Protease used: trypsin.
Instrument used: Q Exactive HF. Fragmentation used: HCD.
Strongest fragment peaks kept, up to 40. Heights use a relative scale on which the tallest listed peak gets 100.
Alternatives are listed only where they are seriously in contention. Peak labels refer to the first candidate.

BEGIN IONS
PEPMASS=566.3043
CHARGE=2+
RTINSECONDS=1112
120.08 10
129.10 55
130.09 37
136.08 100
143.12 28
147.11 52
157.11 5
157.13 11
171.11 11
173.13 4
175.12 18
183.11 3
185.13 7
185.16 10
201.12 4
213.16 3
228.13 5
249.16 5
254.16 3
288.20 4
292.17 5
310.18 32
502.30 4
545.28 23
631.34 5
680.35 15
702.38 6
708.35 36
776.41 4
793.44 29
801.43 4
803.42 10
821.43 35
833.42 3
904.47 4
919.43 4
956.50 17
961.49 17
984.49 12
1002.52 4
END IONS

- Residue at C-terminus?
  Arginine, written R.

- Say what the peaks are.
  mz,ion
175.12,y(1) +R
502.30,y(4) +VID
631.34,y(5) +E
702.38,y(6) +A
803.42,y(7) +T
904.47,y(8) +T
961.49,y(9) +G
171.11,b(2) +AV
228.13,b(3) +G
157.11,y(1)-18
143.12,a(2)

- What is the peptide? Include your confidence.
  AVGTTAEVIDR 0.98
Probable co-eluting peptide: RPYQYLYK (2+, m/z 565.80): y(1) 147.11, b(2) 254.16, y(2) 310.18, b(4) 545.28, b(5) 708.35, b(6) 821.43, b(7) 984.49